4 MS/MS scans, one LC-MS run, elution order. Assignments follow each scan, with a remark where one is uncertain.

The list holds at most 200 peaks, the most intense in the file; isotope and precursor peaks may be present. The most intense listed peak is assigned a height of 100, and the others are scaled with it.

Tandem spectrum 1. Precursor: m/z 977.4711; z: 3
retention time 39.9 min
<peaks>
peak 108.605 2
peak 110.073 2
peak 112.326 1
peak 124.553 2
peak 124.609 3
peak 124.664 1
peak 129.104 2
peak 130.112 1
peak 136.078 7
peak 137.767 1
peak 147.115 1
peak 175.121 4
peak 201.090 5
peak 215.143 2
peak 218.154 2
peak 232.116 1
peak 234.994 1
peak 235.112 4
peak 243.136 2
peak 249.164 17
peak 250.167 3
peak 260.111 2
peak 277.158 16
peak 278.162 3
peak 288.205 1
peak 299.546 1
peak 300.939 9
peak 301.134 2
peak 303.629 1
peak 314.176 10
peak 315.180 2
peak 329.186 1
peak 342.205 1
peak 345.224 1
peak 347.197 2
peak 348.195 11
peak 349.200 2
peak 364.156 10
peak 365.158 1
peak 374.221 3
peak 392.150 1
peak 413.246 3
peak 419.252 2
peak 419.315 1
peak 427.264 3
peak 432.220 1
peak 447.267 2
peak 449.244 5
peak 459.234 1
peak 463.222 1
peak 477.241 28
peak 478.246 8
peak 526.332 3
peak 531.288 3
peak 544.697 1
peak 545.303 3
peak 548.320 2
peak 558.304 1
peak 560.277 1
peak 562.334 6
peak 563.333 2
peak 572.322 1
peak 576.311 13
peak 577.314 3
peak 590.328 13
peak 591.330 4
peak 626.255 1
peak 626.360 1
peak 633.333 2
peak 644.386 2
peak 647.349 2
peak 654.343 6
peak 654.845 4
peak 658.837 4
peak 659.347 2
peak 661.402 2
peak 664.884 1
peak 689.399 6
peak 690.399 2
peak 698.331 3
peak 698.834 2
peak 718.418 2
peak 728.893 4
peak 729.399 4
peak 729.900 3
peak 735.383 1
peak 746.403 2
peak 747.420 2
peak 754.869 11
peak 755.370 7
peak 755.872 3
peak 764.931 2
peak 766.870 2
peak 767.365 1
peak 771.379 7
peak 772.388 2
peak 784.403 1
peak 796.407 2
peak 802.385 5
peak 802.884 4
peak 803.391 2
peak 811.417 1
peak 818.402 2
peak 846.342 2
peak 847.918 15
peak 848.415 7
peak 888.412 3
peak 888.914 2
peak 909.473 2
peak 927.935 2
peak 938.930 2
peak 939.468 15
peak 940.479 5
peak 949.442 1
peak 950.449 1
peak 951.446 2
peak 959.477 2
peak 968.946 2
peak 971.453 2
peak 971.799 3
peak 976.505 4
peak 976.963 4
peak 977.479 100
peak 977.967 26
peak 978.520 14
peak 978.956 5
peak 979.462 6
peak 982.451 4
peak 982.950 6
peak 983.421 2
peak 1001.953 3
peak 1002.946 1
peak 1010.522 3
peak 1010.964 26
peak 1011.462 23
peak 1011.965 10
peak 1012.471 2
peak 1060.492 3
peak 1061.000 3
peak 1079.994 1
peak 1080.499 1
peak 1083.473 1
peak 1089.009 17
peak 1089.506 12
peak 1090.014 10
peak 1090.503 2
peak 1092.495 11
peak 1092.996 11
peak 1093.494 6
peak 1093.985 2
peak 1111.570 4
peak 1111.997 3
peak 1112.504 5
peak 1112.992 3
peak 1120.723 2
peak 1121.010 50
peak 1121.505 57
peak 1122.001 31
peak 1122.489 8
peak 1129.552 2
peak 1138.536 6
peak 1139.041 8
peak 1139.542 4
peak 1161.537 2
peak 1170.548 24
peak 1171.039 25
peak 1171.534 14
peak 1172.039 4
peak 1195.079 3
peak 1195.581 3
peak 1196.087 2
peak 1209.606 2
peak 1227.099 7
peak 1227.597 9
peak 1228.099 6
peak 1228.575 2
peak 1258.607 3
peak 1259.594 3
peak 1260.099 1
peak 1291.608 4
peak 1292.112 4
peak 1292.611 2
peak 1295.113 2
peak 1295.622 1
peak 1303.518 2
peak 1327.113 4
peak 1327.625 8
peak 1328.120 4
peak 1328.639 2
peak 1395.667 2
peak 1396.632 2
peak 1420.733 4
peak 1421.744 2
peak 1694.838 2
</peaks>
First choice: IYAELVGYGSTGDAHHM[Oxidation]TAPAPNGEGAAR as its M+1 isotope
Confidence: 0.99
Close rivals: none
Residues whose order the peaks leave open: I1-Y2, G12-D13, P20-A21, P22-N23, G24-E25, G26-A28
Fragment matches: y1 (175.121), y4 (374.221), y6 (560.277), y8 (771.379), y10 (939.468), y11 (1010.522), y12 (1111.570), y13 (1258.607), y14 (1395.667), y14 2+ (698.331), y15 2+ (766.870), y16 2+ (802.385), y18 2+ (888.412), y19 2+ (938.930), y20 2+ (982.451), y21 2+ (1010.964), y22 2+ (1092.495), y23 2+ (1121.010), y24 2+ (1170.548), y25 2+ (1227.099), y26 2+ (1291.608), y27 2+ (1327.113), b2 (277.158), b3 (348.195), b4 (477.241), b5 (590.328), b6 (689.399), b7 (746.403), b8 (909.473), b21 2+ (1079.994), y20-CH4SO 2+ (950.449), y21-CH4SO 2+ (978.956), y21-H2O 2+ (1001.953), y22-CH4SO 2+ (1060.492), y22-H2O 2+ (1083.473), y23-CH4SO 2+ (1089.009), y23-H2O 2+ (1111.997), y23-NH3 2+ (1112.504), y24-CH4SO 2+ (1138.536), y24-H2O 2+ (1161.537), y25-CH4SO 2+ (1195.079), b4-H2O (459.234), b5-H2O (572.322), b18-H2O 2+ (951.446), a2 (249.164), a4 (449.244), a5 (562.334), a6 (661.402), a7 (718.418), prec-NH3 3+ (971.453), internal AE (201.090), internal EL-CO (215.143), internal YA (235.112), internal EL (243.136), internal AEL (314.176), internal ELV (342.205), internal YAE (364.156), internal AELV (413.246), immonium H (110.073), immonium Y (136.078), a2 13C (250.167), b2 13C (278.162), internal AEL 13C (315.180), b3 13C (349.200), internal YAE 13C (365.158), b4 13C (478.246), a5 13C (563.333), b5 13C (591.330), b6 13C (690.399), y14 2+ 13C (698.834), y8 13C (772.388), y16 2+ 13C (802.884), y16 2+ 13C2 (803.391), y18 2+ 13C (888.914), y10 13C (940.479), y21-CH4SO 2+ 13C (979.462), y20 2+ 13C (982.950), y21 2+ 13C (1011.462), y21 2+ 13C2 (1011.965), y21 2+ 13C3 (1012.471), y22-CH4SO 2+ 13C (1061.000), b21 2+ 13C (1080.499), y23-CH4SO 2+ 13C (1089.506), y23-CH4SO 2+ 13C2 (1090.014), y22 2+ 13C (1092.996), y22 2+ 13C2 (1093.494), y23 2+ 13C (1121.505), y23 2+ 13C2 (1122.001), y24-CH4SO 2+ 13C (1139.041), y24-CH4SO 2+ 13C2 (1139.542), y25-CH4SO 2+ 13C (1195.581), y25-CH4SO 2+ 13C2 (1196.087), y25 2+ 13C (1227.597), y25 2+ 13C2 (1228.099), y26 2+ 13C (1292.112), y26 2+ 13C2 (1292.611), y27 2+ 13C (1327.625), y27 2+ 13C2 (1328.120)

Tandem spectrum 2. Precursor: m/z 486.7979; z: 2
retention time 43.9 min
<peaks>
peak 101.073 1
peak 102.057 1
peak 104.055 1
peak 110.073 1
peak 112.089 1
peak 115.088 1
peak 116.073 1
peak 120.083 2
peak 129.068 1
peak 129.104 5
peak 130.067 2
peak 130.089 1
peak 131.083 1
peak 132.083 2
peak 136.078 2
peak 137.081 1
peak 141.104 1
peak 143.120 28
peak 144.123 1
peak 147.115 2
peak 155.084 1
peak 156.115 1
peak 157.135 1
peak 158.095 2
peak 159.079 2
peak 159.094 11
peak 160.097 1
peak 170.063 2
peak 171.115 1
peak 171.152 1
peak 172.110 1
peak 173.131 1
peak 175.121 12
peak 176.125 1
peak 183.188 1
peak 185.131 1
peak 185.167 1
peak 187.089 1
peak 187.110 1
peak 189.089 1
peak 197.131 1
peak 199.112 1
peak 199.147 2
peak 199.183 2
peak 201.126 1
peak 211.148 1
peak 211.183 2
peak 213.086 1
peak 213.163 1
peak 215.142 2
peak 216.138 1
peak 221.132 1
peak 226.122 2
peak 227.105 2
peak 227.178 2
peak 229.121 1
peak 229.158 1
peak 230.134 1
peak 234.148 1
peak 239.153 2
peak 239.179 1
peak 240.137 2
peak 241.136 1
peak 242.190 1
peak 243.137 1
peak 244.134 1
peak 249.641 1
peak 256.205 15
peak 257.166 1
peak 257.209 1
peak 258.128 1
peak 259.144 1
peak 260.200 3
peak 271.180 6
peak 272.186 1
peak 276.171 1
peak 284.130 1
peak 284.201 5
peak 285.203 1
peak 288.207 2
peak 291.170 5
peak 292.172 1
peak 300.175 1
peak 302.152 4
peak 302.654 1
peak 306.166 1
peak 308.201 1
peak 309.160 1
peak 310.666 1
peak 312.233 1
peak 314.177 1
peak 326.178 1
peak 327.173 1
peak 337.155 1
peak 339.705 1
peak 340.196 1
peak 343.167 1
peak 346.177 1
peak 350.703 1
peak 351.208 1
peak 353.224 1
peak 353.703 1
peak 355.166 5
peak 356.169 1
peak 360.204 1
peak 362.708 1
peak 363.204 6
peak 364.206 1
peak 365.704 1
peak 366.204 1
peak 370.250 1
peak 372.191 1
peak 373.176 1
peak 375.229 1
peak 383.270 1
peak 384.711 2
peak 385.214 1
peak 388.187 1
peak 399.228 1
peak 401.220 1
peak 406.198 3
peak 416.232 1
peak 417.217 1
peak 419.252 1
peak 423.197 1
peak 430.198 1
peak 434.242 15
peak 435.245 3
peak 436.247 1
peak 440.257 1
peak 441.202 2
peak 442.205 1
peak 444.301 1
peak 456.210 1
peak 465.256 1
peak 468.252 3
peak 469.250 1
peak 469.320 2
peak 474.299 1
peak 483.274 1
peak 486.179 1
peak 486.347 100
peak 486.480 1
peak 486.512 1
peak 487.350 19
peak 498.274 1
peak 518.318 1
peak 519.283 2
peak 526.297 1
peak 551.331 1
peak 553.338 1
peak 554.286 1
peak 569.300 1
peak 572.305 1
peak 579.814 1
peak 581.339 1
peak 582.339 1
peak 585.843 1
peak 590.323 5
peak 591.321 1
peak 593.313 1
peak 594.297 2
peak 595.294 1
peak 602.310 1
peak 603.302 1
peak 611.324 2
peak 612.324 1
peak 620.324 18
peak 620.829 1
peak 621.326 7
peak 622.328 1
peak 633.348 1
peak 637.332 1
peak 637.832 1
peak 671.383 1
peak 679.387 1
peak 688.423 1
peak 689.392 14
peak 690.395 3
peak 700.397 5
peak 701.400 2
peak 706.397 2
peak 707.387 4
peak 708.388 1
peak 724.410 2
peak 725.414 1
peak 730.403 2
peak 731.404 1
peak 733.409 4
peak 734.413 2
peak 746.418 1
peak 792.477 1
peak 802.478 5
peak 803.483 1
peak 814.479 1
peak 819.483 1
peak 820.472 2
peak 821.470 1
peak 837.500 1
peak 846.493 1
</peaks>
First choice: [Carbamidomethyl]-ILVAIDGSK
Confidence: 0.85
Close rivals: none
Residues whose order the peaks leave open: none
Fragment matches: y1 (147.115), y2 (234.148), y3 (291.170), y4 (406.198), y5 (519.283), y6 (590.323), y7 (689.392), y8 (802.478), b1 (171.115), b2 (284.201), b3 (383.270), y1-H2O (129.104), y1-NH3 (130.089), y2-H2O (216.138), y4-H2O (388.187), y7-H2O (671.383), a1 (143.120), a2 (256.205), internal IDGS (373.176), internal VAID (399.228), a1 13C (144.123), a2 13C (257.209), b2 13C (285.203), y3 13C (292.172), y6 13C (591.321), y7 13C (690.395), y8 13C (803.483)

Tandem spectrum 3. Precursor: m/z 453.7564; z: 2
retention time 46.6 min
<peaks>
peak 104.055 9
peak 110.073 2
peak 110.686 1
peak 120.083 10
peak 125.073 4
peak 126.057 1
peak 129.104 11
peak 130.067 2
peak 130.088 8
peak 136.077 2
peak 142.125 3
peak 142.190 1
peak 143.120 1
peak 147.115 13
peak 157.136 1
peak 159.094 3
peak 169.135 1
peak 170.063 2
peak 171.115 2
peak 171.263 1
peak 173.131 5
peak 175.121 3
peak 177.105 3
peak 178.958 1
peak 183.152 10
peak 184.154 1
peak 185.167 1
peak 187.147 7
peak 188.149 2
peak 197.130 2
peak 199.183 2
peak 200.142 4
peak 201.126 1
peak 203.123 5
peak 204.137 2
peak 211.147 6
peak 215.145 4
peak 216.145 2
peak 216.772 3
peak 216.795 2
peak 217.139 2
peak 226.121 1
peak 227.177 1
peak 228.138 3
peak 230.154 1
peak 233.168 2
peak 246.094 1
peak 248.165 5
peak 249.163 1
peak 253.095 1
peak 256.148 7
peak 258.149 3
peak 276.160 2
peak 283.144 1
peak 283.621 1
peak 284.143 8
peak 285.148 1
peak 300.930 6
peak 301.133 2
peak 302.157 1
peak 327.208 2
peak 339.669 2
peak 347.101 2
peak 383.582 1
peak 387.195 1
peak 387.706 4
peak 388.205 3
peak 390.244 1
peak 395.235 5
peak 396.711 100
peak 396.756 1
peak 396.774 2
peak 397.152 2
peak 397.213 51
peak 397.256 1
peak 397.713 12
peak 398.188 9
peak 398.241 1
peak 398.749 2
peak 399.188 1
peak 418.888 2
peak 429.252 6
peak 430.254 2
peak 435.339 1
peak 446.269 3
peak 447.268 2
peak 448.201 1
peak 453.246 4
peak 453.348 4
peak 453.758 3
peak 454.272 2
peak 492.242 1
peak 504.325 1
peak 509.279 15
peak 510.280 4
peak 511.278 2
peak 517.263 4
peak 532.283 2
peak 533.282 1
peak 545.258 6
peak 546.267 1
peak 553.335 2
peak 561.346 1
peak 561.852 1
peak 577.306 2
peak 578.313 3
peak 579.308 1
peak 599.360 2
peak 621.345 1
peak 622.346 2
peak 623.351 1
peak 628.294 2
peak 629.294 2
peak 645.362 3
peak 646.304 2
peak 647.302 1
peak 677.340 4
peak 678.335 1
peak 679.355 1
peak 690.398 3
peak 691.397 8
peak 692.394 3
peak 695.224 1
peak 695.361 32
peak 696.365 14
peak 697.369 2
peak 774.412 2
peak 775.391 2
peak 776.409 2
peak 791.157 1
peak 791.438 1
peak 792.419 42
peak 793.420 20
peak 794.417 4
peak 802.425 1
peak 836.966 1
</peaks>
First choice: IPWNFTK as its M+1 isotope
Confidence: 0.99
Close rivals: none
Residues whose order the peaks leave open: none
Fragment matches: y1 (147.115), y2 (248.165), y3 (395.235), y4 (509.279), y5 (695.361), y6 (792.419), y6 2+ (396.711), b2 (211.147), y1-H2O (129.104), y1-NH3 (130.088), y2-H2O (230.154), y5-NH3 (678.335), y5-NH3 2+ (339.669), y6-H2O (774.412), y6-NH3 (775.391), y6-H2O 2+ (387.706), a2 (183.152), internal PW-CO (256.148), internal PW (284.143), internal WN (301.133), internal PWN (398.188), internal PWNF (545.258), internal PWNFT (646.304), immonium F (120.083), immonium W (159.094), a2 13C (184.154), internal PW 13C (285.148), y6-H2O 2+ 13C (388.205), internal PWN 13C (399.188), y4 13C (510.280), internal PWNFT 13C (647.302), y5 13C (696.365), y5 13C2 (697.369), y6 13C (793.420), y6 13C2 (794.417)

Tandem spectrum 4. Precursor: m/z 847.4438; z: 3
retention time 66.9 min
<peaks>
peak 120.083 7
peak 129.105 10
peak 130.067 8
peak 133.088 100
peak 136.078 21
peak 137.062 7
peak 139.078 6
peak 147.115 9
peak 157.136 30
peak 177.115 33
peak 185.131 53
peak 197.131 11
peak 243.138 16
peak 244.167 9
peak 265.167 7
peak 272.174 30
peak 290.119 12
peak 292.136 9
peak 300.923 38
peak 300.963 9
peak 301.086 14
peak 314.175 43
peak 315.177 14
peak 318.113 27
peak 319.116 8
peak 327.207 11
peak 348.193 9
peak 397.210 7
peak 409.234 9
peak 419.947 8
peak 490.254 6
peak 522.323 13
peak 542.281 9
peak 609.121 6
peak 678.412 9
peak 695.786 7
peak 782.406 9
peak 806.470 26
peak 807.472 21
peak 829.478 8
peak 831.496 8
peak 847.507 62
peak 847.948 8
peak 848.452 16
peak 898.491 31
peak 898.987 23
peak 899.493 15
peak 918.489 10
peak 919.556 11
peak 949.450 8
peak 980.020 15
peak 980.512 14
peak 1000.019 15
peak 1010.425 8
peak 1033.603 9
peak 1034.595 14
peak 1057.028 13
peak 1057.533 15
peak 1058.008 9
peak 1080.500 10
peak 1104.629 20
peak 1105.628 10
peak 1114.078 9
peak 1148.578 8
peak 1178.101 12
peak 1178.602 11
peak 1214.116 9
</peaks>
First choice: LAEIDYDEMLELANLGAGVLHPR as its M+1 isotope
Confidence: 0.40
Close rivals: LAEIDYDEMLELAN[Deamidated]LGAGVLHPR (prob. 0.15)
The 1 Da shift has two readings: isotope or deamidation.
Fragment matches (top candidate): y2 (272.174), y3 (409.234), y4 (522.323), y6 (678.412), y8 (806.470), y9 (919.556), y10 (1033.603), y11 (1104.629), y19 2+ (1057.028), y21 2+ (1178.101), b2 (185.131), b3 (314.175), b5 (542.281), a2 (157.136), immonium Y (136.078), b3 13C (315.177), y8 13C (807.472), y19 2+ 13C (1057.533), y11 13C (1105.628), y21 2+ 13C (1178.602)

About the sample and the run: The sample: material: bacterial cells; medium: meat simulation medium; time: exponential growth phase. The protein sample was treated with trypsin for digestion. Instrument = Q Exactive HF-X; fragmentation = HCD.